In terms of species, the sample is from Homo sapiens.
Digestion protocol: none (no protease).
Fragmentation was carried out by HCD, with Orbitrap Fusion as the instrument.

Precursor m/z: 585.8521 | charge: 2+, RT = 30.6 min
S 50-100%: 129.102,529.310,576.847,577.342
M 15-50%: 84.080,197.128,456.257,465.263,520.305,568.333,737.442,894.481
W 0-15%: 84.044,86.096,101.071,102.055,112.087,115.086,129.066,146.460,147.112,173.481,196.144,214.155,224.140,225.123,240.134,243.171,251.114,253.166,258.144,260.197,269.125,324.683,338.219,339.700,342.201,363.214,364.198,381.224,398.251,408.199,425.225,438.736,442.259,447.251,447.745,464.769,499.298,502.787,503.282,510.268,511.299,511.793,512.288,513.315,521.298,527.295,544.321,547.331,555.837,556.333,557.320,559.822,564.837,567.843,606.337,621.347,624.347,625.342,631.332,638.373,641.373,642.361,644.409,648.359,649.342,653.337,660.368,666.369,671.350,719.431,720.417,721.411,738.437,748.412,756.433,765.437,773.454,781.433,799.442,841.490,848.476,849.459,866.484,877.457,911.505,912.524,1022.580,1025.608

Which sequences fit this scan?
  QLRERVEKL, confident

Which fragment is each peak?
84.044 immonium E-H2O | 84.080 immonium K-NH3 | 86.096 immonium L/I | 101.071 a1 | 102.055 immonium E | 112.087 immonium R-NH3 | 214.155 a2 | 224.140 b2-H2O | 225.123 b2-NH3 | 240.134 EK-H2O internal | 243.171 y2-NH3 | 258.144 EK internal | 260.197 y2 | 342.201 b5^2 | 381.224 b3-NH3 | 398.251 b3 | 447.251 b7-H2O^2 | 447.745 b7-NH3^2 | 456.257 b7^2 | 499.298 a4 | 510.268 b4-NH3 | 511.299 b8-H2O^2 | 511.793 b8-NH3^2 | 513.315 RVEK internal | 520.305 b8^2 | 527.295 b4 | 576.847 prec-H2O^2 | 577.342 prec-NH3^2 | 644.409 y5 | 666.369 b5-NH3 | 756.433 y6-NH3 | 765.437 b6-NH3 | 773.454 y6 | 894.481 b7-NH3 | 911.505 b7 | 912.524 y7-NH3 | 1022.580 b8-NH3 | 1025.608 y8-NH3

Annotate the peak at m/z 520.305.
The peak at m/z 520.305 belongs to b8^2, i.e. the first 8 residues (QLRERVEK), charge 2+.

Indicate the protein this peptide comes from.
Indoleamine 2,3-dioxygenase 1 (IDO1, P14902), residues 54 to 62.

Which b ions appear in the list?
b3, b4, b5, b7 and b8.

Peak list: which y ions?
y2, y5 and y6.